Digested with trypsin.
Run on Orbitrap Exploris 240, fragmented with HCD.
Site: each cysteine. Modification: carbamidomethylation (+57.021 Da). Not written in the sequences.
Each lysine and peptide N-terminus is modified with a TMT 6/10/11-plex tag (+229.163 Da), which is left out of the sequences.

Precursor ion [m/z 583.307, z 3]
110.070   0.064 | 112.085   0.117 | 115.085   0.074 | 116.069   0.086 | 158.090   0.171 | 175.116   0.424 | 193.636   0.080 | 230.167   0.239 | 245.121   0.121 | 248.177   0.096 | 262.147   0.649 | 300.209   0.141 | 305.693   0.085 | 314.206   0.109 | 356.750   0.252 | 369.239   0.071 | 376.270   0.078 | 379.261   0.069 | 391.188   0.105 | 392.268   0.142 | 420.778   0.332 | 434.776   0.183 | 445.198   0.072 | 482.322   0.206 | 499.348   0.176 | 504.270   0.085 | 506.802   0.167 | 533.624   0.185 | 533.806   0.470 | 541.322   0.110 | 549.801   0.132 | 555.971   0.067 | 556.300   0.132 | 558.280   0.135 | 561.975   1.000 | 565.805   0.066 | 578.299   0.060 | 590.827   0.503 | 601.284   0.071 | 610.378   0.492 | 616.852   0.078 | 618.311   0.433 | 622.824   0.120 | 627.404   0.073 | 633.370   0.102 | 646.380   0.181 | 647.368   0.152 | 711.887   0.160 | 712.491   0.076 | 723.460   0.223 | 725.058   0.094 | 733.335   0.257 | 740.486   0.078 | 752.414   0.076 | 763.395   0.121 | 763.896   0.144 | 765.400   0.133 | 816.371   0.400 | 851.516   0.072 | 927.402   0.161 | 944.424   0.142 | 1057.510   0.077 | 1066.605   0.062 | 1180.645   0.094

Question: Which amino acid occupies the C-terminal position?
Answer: That is arginine (R).

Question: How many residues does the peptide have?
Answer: 12 residues in total.

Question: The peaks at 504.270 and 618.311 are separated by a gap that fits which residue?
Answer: Gap 114.041: asparagine (N), residue mass 114.043.

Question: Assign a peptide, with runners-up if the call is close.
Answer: RLQLQM(ox)DNLESR
Chance of being right: 99%

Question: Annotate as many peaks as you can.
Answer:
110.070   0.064 none | 112.085   0.117 immonium R-NH3 | 115.085   0.074 none | 116.069   0.086 none | 158.090   0.171 y1-NH3 | 175.116   0.424 y1 | 193.636   0.080 b1++ | 230.167   0.239 intact tag | 245.121   0.121 y2-NH3 | 248.177   0.096 none | 262.147   0.649 y2 | 300.209   0.141 none | 305.693   0.085 b3-NH3++ | 314.206   0.109 b3++ | 356.750   0.252 none | 369.239   0.071 none | 376.270   0.078 none | 379.261   0.069 none | 391.188   0.105 y3 | 392.268   0.142 none | 420.778   0.332 none | 434.776   0.183 b5++ | 445.198   0.072 none | 482.322   0.206 b2-NH3 | 499.348   0.176 b2 | 504.270   0.085 y4 | 506.802   0.167 none | 533.624   0.185 none | 533.806   0.470 none | 541.322   0.110 none | 549.801   0.132 none | 555.971   0.067 none | 556.300   0.132 none | 558.280   0.135 none | 561.975   1.000 p-CH4SO+++ | 565.805   0.066 b7++ | 578.299   0.060 none | 590.827   0.503 none | 601.284   0.071 y5-NH3 | 610.378   0.492 b3-NH3 | 616.852   0.078 none | 618.311   0.433 y5 | 622.824   0.120 b8++ | 627.404   0.073 b3 | 633.370   0.102 none | 646.380   0.181 none | 647.368   0.152 none | 711.887   0.160 none | 712.491   0.076 a4 | 723.460   0.223 b4-NH3 | 725.058   0.094 none | 733.335   0.257 y6 | 740.486   0.078 b4 | 752.414   0.076 none | 763.395   0.121 none | 763.896   0.144 none | 765.400   0.133 none | 816.371   0.400 y7-CH4SO | 851.516   0.072 b5-NH3 | 927.402   0.161 none | 944.424   0.142 y8-CH4SO | 1057.510   0.077 y9-CH4SO | 1066.605   0.062 b7-CH4SO | 1180.645   0.094 b8-CH4SO